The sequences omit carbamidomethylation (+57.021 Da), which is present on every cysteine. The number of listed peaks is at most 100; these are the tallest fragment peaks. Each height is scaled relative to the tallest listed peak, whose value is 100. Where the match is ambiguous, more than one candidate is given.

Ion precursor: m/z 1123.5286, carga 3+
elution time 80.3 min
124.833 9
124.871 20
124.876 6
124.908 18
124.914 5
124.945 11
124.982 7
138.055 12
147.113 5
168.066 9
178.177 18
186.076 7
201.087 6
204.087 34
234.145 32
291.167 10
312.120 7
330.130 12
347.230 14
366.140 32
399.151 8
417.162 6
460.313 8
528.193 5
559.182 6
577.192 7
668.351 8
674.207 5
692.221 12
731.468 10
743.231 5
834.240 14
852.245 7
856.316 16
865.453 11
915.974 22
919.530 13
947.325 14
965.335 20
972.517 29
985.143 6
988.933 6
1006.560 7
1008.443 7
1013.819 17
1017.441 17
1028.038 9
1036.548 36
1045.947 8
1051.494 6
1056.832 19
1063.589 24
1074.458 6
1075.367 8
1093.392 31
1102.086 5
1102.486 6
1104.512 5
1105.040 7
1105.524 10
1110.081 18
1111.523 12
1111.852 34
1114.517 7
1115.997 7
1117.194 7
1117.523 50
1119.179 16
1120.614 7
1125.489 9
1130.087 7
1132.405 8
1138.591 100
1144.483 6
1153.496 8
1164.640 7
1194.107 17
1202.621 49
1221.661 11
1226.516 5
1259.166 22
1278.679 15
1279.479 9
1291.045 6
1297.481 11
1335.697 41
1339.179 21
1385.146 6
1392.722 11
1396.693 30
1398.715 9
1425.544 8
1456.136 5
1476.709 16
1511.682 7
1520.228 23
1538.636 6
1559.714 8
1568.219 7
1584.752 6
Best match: EAKSCDCLQGFQLTHSLGGGTDSGMGTLLISK - 90%
Chemical formula: C140H230N40O50S3; Precursor mass error: -6.1 ppm; Matched intensity: 11%; Bonds covered: 8 of 31; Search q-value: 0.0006; Source protein: Tubulin beta chain (LOC533307, A0ABI0NQK9); Protein positions: 123-154; Order taken from the database: E1-A2, K3-D22, G24-M25, G26-L28
Matched peaks: 147.113 y1+; 201.087 b2+; 234.145 y2+; 347.230 y3+; 460.313 y4+; 731.468 y7+; 919.530 y9+; 1006.560 y10+; 1028.038 y21-H2O++; 1115.997 b21-NH3++; 1130.087 y23-H2O++; 1194.107 y24-H2O++; 1511.682 b29++; 1559.714 b30-NH3++; 1584.752 y30++

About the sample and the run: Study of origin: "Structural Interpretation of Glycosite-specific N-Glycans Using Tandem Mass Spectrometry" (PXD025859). The sample: organism: Mus musculus; material: brain; treatment: hexosaminidase. Peptides were produced with trypsin as the protease. Which instrument and fragmentation? Orbitrap Fusion Lumos and HCD.